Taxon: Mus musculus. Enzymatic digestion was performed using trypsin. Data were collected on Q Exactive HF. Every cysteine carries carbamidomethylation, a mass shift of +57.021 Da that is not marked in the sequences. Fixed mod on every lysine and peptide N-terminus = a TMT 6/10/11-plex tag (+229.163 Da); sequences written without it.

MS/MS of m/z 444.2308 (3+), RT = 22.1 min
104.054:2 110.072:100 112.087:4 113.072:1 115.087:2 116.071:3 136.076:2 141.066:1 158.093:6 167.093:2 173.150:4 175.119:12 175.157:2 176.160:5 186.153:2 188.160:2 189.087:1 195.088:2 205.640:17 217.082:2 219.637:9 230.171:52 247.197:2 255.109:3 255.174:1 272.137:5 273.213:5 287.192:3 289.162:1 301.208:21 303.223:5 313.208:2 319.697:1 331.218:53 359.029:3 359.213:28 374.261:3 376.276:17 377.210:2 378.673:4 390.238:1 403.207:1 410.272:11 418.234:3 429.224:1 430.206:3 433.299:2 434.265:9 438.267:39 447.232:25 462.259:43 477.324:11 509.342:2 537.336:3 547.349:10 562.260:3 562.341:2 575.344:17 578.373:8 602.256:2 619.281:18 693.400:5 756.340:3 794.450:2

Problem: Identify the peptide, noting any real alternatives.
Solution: {"TMLHGDGTNR": "very high, 99%"}

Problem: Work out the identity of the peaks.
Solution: 104.054: imm M | 110.072: imm H | 112.087: imm R-NH3 | 158.093: y1-NH3 | 167.093: int. HG-CO | 175.119: y1 | 195.088: int. HG | 230.171: whole tag | 272.137: y2-NH3 | 289.162: y2 | 303.223: a1 | 331.218: b1 | 378.673: y7++ | 429.224: y4-H2O | 430.206: y4-NH3 | 434.265: a2 | 447.232: y4 | 462.259: b2 | 547.349: a3 | 562.260: y5 | 575.344: b3 | 602.256: y6-NH3 | 619.281: y6 | 756.340: y7

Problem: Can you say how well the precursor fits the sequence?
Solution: The m/z should be 444.2294 in theory, so the error is +3.3 ppm.